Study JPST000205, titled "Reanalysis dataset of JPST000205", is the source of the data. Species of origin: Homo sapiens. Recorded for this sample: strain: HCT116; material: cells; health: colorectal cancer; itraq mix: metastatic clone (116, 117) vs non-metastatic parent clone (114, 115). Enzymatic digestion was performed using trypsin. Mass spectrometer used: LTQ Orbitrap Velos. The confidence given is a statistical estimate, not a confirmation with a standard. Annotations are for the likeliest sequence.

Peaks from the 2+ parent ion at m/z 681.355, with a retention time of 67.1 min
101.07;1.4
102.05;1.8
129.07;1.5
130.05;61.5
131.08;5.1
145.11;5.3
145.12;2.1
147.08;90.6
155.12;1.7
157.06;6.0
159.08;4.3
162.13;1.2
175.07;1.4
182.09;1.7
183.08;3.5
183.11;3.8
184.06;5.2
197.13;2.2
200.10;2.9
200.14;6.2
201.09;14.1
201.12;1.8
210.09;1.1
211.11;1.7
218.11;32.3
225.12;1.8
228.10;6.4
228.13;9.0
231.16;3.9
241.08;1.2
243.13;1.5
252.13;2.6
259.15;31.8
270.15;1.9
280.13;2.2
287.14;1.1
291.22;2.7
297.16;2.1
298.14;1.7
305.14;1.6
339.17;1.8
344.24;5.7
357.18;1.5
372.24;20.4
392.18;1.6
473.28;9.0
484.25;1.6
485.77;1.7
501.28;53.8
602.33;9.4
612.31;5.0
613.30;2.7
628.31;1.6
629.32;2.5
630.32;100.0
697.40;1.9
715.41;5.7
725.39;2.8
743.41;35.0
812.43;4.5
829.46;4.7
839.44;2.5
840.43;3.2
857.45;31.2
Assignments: 147.08 -> y1+, 218.11 -> y2+, 305.14 -> y3+, 392.18 -> y4+, 259.15 -> b1+, 372.24 -> b2+, 501.28 -> b3+, 630.32 -> b4+, 743.41 -> b5+, 857.45 -> b6+, 129.07 -> y1-H2O+, 130.05 -> y1-NH3+, 200.10 -> y2-H2O+, 201.09 -> y2-NH3+, 287.14 -> y3-H2O+, 484.25 -> b3-NH3+, 612.31 -> b4-H2O+, 613.30 -> b4-NH3+, 725.39 -> b5-H2O+, 839.44 -> b6-H2O+, 840.43 -> b6-NH3+, 231.16 -> a1+, 344.24 -> a2+, 473.28 -> a3+, 602.33 -> a4+, 715.41 -> a5+, 829.46 -> a6+, 131.08 -> internal SA-CO, 157.06 -> internal SS-H2O, 159.08 -> internal SA, 175.07 -> internal SS, 183.11 -> internal IS-H2O, 200.14 -> internal LN-CO, 201.12 -> internal IS, 225.12 -> internal LE-H2O, 228.13 -> internal LN, 243.13 -> internal LE, 339.17 -> internal ELN-H2O, 357.18 -> internal ELN, 101.07 -> imm Q, 102.05 -> imm E
ID: (+144.10)-NLEELNISSAQ [0.99]
Elemental formula: C54[13C]3H96N15[15N]O22 | Monoisotopic mass: 1360.6956 Da | Explained intensity: 91% | Organism: Homo sapiens | Order not shown by the fragments: none